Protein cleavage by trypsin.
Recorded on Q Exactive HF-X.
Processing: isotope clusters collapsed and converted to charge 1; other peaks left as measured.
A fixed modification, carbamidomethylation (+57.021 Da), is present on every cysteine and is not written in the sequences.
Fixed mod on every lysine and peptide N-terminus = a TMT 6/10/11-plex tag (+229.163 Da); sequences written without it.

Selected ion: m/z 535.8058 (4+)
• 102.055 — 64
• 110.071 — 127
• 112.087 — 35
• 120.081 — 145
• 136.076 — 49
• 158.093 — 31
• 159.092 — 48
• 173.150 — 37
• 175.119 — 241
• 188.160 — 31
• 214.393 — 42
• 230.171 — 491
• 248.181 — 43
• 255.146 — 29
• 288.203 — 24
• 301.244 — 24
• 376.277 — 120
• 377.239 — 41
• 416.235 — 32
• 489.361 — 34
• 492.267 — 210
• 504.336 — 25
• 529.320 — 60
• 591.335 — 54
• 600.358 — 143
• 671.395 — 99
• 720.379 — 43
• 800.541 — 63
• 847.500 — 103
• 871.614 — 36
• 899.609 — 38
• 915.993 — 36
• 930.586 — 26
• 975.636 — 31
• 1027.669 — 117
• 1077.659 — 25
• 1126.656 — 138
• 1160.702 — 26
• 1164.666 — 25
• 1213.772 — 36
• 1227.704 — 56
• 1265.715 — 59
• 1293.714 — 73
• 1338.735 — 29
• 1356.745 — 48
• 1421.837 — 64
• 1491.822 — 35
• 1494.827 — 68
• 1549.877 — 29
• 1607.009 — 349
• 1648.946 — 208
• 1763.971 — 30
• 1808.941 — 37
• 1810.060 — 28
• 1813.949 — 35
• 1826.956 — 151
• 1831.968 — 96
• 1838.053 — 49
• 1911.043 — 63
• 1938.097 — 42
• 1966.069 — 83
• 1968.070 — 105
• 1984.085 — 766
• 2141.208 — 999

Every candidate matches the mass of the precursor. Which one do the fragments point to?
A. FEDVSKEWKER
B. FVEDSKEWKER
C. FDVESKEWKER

Answer: C
Matching the b and y ions to the spectrum gives 8 for A, 8 for B and 11 for C.

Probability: 99%
Interpreted peaks:
ion	m/z
imm(E)	102.055
imm(R-NH3)	112.087
imm(F)	120.081
y1-NH3+	158.093
imm(W)	159.092
y1+	175.119
cleaved tag	230.171
b1+	377.239
b2+	492.267
b3+	591.335
b4+	720.379
y4+	847.500
b6+	1164.666
a7+	1265.715
b7+	1293.714
y8+	1549.877
y9+	1648.946
y10+	1763.971